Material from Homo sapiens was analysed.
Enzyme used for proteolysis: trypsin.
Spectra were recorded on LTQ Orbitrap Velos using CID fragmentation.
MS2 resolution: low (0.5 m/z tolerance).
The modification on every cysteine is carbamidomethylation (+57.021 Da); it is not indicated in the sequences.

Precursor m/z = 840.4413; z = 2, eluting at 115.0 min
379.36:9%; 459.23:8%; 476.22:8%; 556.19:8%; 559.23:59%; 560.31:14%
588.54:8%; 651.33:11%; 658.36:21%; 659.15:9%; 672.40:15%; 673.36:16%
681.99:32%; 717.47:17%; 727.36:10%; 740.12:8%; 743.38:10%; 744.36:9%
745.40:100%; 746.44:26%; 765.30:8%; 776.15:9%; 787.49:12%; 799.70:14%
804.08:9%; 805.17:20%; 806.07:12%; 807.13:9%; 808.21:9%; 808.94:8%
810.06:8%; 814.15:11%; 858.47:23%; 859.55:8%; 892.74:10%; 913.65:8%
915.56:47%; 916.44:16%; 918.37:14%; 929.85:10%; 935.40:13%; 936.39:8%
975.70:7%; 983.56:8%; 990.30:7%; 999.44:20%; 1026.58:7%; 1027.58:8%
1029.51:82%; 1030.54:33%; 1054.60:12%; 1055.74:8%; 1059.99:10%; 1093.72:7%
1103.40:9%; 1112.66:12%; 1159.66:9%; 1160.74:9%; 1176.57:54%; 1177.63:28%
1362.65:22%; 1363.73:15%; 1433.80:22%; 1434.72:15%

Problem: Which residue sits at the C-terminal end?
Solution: K = lysine.

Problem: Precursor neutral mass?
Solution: 1678.868 Da, which is the difference m/z − 1.00728 multiplied by 2.

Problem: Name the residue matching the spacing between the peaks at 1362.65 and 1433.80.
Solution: Gap: 71.15 | Match: alanine (A) | Residue mass: 71.04

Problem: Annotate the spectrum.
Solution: 559.23 y4 | 658.36 y5 | 745.40 y6 | 858.47 y7 | 915.56 y8 | 1029.51 y9 | 1176.57 y10 | 1362.65 y11 | 681.99 y11++ | 1433.80 y12 | 717.47 y12++ | 651.33 b5 | 765.30 b6 | 935.40 b8 | 727.36 y6-H2O | 918.37 b8-NH3 | 1103.40 b10-H2O | 476.22 a4 | 560.31 y4 isotope | 746.44 y6 isotope | 859.55 y7 isotope | 916.44 y8 isotope | 936.39 b8 isotope | 1030.54 y9 isotope | 1177.63 y10 isotope | 1363.73 y11 isotope | 1434.72 y12 isotope

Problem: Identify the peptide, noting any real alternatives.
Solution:
  FVAWM[Oxidation]NGLSVYQIK[Label:13C(6)15N(2)]	near certain

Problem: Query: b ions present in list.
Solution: b5, b6 and b8.

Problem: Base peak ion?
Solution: m/z 745.40 is assigned as y6, that is, the last 6 residues (SVYQIK), charge 1+.

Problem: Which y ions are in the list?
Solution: y4, y5, y6, y7, y8, y9, y10, y11 and y12.

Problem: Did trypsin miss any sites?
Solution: Zero.